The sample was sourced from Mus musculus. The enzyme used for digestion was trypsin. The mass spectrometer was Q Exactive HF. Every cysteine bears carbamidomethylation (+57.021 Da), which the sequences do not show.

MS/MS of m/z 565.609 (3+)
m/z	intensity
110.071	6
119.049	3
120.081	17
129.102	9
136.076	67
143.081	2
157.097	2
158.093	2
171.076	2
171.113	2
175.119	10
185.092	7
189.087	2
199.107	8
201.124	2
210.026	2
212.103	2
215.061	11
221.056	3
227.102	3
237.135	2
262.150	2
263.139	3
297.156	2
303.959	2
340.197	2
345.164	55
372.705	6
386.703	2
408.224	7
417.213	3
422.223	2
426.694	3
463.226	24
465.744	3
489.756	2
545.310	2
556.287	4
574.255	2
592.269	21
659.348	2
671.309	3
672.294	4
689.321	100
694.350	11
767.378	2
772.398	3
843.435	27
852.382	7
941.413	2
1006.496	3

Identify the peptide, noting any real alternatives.
SPNKPTFAYPESNSR [very high]

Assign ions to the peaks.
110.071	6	?
119.049	3	?
120.081	17	Imm-F
129.102	9	?
136.076	67	Imm-Y
143.081	2	?
157.097	2	a2
158.093	2	y1-NH3
171.076	2	?
171.113	2	internal-PT-CO
175.119	10	y1
185.092	7	b2
189.087	2	?
199.107	8	internal-PT
201.124	2	?
210.026	2	?
212.103	2	internal-PN
215.061	11	?
221.056	3	?
227.102	3	internal-PE
237.135	2	?
262.150	2	y2
263.139	3	?
297.156	2	?
303.959	2	?
340.197	2	internal-PNK
345.164	55	y6++
372.705	6	?
386.703	2	b7++
408.224	7	?
417.213	3	internal-PTFA
422.223	2	b8++
426.694	3	y7++
463.226	24	y4
465.744	3	?
489.756	2	?
545.310	2	?
556.287	4	?
574.255	2	y5-H2O
592.269	21	y5
659.348	2	?
671.309	3	y6-H2O
672.294	4	y6-NH3
689.321	100	y6
694.350	11	?
767.378	2	?
772.398	3	b7
843.435	27	b8
852.382	7	y7
941.413	2	?
1006.496	3	b9

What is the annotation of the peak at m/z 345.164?
m/z 345.164 corresponds to y6++, i.e. the last 6 residues (PESNSR), charge 2+.

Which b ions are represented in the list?
b2, b7, b8 and b9.